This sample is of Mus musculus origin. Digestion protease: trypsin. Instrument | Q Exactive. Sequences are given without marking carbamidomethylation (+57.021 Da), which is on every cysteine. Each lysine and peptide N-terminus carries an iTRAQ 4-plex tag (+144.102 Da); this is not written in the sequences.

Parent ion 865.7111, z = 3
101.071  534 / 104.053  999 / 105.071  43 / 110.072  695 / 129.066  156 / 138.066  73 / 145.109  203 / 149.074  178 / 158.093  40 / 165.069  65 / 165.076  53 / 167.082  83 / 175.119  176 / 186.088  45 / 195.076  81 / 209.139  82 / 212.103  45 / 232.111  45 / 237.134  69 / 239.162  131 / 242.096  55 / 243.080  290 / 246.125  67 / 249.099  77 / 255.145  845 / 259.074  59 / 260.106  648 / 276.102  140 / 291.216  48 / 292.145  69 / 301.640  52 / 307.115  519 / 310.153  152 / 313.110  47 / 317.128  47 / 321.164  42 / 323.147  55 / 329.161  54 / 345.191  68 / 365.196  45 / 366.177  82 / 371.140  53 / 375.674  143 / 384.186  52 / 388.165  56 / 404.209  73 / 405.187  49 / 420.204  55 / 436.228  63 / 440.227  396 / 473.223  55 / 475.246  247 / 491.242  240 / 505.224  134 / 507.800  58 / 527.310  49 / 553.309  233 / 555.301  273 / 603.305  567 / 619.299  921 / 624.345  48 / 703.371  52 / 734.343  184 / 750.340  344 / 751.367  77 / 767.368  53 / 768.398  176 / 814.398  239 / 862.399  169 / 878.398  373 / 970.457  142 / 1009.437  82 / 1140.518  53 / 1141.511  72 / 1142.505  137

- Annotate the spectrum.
  255.145,y2
440.227,y4
553.309,y5
624.345,y6
768.398,y8
970.457,y10
1142.505,y12
292.145,b1
420.204,b2
491.242,b3
619.299,b4
750.340,b5
878.398,b6
1009.437,b7
237.134,y2-H2O
365.196,y3-H2O
366.177,y3-NH3
212.103,y4-NH3++
751.367,y8-NH3
555.301,b4-CH4SO
814.398,b6-CH4SO
129.066,internal GA
158.093,internal QG-CO
186.088,internal QG
232.111,internal QM-CO
260.106,internal QM
317.128,internal MQG
323.147,internal GQH
388.165,internal QMQ
436.228,internal LGQH
101.071,Q immonium
104.053,M immonium
110.072,H immonium
145.109,tag ion

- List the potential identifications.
  M[Oxidation]QAQMQMQMQGGDSDSGALGQHV
P(correct): 98%

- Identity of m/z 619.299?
  Ion b4 is the peak at m/z 619.299: the first 4 residues (MQAQ), charge 1+.